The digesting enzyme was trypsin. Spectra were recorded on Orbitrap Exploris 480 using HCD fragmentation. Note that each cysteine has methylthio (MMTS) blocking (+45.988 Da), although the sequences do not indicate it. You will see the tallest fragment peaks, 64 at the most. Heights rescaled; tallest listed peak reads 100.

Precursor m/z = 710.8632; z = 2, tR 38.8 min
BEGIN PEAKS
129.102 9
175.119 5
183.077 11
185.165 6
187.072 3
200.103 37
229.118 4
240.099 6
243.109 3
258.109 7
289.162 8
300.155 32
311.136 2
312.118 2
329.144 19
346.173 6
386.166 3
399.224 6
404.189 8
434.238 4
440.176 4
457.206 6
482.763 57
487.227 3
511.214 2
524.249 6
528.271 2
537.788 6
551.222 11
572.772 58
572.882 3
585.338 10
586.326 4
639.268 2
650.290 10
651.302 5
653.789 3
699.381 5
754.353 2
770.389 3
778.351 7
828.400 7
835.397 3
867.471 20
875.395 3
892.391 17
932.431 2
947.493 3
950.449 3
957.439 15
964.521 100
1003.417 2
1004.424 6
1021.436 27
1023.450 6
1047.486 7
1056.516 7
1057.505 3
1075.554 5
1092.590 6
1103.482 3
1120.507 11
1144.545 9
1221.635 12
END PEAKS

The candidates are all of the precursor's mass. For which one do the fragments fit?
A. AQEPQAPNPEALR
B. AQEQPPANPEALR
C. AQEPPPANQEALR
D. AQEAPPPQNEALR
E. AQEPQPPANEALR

B. Series b and y, matched ions: 9 for A, 13 for B, 5 for C, 5 for D and 8 for E.

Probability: 99%
Peaks accounted for:
175.119,y1
183.077,b2-NH3
200.103,b2
240.099,int(QE-H2O)
258.109,int(QE)
311.136,b3-H2O
312.118,b3-NH3
329.144,b3
386.166,int(QEQ)
434.238,y8^2
440.176,b4-NH3
457.206,b4
482.763,y9^2
537.788,y10-H2O^2
585.338,y5
651.302,b6
699.381,y6
867.471,y8
947.493,y9-NH3
964.521,y9
1075.554,y10-NH3
1092.590,y10
1221.635,y11
Likely also present: ADIVENQVM(+15.99)DNR (2+, m/z 710.33): b2 187.072, y2 289.162, b3 300.155, b4 399.224, y3 404.189, y4 551.222, y5 650.290, y6 778.351, y7 892.391, y8 1021.436, y9 1120.507